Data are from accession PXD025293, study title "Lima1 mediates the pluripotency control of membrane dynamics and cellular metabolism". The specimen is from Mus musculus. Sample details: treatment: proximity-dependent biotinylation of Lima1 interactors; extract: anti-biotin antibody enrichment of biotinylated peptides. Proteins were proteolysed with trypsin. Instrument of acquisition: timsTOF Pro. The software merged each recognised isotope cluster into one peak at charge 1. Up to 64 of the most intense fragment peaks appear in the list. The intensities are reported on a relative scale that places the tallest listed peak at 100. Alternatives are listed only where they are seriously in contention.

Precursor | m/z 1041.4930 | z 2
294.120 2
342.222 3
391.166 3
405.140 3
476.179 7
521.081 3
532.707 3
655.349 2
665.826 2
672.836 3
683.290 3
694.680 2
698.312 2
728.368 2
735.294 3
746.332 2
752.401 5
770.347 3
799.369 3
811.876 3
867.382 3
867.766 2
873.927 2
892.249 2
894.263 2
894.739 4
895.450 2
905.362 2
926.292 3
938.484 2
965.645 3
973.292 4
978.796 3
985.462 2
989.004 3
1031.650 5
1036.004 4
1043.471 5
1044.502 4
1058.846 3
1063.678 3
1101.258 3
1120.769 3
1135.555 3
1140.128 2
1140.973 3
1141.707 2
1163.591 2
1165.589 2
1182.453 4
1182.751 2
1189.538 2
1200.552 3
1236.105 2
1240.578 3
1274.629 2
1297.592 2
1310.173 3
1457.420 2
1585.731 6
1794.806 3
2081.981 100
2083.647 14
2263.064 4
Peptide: M[+15.9949]QEAPDSTTVIFAGDTNLR (low, 60%)
Precursor neutral mass: 2080.971 Da
Matched peaks: b3 405.140, b4 476.179, y7-H2O 728.368, y17-NH3²⁺ 895.450, b11 1189.538, b17 1794.806, precursor 2081.981